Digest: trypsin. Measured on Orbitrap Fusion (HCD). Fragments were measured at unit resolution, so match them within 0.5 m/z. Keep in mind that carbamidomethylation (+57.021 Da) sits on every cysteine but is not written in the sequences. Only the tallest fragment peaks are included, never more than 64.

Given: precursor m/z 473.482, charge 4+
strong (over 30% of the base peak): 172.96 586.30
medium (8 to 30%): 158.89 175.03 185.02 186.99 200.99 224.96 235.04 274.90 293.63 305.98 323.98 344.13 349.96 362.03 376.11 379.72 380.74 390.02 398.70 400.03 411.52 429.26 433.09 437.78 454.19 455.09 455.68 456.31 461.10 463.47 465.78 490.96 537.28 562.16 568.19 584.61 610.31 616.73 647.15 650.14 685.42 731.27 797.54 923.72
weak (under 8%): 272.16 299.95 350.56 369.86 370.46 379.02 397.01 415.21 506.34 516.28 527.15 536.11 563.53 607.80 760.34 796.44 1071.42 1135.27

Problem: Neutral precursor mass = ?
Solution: 1889.899 Da, which is the difference m/z − 1.00728 multiplied by 4.

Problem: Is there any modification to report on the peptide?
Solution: No, none.

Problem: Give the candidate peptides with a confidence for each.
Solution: TASLIGVHGSGDPHADNSR
Assignment confidence: near certain
Other contenders: none

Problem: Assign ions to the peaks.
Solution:
ion	m/z
b2+	172.96
y1+	175.03
y3+	376.11
y7++	398.70
y8++	456.31
b11++ or y4+	490.96
y5+	562.16
y15++	760.34
y7+	796.44

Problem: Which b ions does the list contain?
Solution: b2.

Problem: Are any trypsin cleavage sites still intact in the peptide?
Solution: Missed sites: 0.

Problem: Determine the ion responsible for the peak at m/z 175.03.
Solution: m/z 175.03, ion y1+, the last residue (R), charge 1+.